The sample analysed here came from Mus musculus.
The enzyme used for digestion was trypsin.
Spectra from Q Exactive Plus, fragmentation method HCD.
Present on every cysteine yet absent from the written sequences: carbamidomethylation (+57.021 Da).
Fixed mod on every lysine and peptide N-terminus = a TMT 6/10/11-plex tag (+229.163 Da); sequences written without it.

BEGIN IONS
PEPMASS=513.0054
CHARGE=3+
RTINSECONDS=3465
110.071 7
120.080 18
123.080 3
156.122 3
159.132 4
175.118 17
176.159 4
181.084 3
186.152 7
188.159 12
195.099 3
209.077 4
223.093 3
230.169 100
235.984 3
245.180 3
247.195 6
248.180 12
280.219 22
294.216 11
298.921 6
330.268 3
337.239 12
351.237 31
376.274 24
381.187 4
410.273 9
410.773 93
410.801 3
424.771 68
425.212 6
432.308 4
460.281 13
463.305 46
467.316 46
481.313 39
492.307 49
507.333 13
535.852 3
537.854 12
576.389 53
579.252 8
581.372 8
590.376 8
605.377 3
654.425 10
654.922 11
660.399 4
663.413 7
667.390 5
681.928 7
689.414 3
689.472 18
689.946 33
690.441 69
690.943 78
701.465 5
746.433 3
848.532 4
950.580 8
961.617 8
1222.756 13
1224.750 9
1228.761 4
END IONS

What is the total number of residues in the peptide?
7 residues long.

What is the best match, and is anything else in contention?
* KNFILSK	0.99

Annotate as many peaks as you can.
376.274 [y1 +K], 463.305 [y2 +S], 576.389 [y3 +L], 689.472 [y4 +I], 950.580 [y6 +NF], 294.216 [b1++ +K], 701.465 [b2 +N], 351.237 [b2++], 848.532 [b3 +F], 424.771 [b3++], 961.617 [b4 +I], 481.313 [b4++], 537.854 [b5++ +L], 581.372 [b6++ +S], 507.333 [p-NH3+++], 120.080 [immonium F], 230.169 [intact tag]